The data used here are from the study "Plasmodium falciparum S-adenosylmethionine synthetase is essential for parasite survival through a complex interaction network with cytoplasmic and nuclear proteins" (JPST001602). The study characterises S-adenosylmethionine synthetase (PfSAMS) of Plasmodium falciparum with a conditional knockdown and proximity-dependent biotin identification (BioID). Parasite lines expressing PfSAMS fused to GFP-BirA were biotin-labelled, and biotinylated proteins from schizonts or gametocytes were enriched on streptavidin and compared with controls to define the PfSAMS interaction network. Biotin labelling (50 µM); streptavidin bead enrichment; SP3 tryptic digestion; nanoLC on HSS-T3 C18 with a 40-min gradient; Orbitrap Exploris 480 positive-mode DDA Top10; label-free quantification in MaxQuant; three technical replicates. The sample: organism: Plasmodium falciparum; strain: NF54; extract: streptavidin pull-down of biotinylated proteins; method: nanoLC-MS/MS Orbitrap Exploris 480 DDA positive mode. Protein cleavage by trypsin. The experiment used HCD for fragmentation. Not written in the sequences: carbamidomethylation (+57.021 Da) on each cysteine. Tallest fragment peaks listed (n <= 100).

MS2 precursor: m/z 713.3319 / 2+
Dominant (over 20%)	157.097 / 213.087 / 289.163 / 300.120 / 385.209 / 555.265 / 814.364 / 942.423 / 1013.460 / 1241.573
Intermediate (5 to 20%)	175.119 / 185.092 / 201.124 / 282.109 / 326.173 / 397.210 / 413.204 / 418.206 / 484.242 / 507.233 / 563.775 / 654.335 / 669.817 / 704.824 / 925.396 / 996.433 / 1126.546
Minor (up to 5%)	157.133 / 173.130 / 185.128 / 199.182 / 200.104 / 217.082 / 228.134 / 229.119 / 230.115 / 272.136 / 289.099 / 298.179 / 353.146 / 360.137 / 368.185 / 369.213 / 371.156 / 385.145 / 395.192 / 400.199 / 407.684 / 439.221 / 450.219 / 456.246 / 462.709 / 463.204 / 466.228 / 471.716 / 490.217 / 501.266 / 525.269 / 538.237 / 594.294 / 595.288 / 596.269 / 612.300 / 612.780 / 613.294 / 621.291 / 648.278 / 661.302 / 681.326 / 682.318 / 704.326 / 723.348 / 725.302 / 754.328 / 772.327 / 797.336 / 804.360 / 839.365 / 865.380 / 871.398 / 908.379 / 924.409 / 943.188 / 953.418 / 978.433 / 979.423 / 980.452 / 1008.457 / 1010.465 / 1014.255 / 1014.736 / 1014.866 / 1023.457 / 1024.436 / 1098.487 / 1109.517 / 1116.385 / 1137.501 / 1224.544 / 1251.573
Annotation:
157.097: a2
157.133: int IA-CO
175.119: y1
185.092: b2
185.128: int IA
200.104: int AQ
201.124: int DI-CO
213.087: int PD
229.119: int DI
272.136: y2-NH3
282.109: b3-H2O
289.099: int QC
289.163: y2
300.120: b3
326.173: int PDI
360.137: int AQC
385.209: a4
395.192: b4-H2O
397.210: int PDIA
400.199: y3-H2O
407.684: y6++
413.204: b4
418.206: y3
456.246: a5
462.709: y7-H2O++
463.204: y7-NH3++
466.228: b5-H2O
471.716: y7++
484.242: b5
507.233: y8++
525.269: int PDIAQ
538.237: y4-NH3
555.265: y4
563.775: y9++
594.294: b6-H2O
612.300: b6
612.780: y10-NH3++
621.291: y10++
654.335: y5
661.302: y11-NH3++
669.817: y11++
704.326: precursor-H2O++
704.824: precursor-NH3++
754.328: b7-H2O
772.327: b7
797.336: y6-NH3
814.364: y6
871.398: b8
924.409: y7-H2O
925.396: y7-NH3
942.423: y7
996.433: y8-NH3
1008.457: b9
1013.460: y8
1109.517: y9-NH3
1126.546: y9
1137.501: b10
1224.544: y10-NH3
1241.573: y10
Rank 1: SPDIAQCVHENR
Confidence: 0.99
Mods: only the fixed ones; Chemical formula: C57H92N20O21S; Precursor error: +1.8 ppm; Matched intensity: 91%; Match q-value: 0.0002; Measured neutral mass: 1424.649 Da; Termini: one end was not made by the enzyme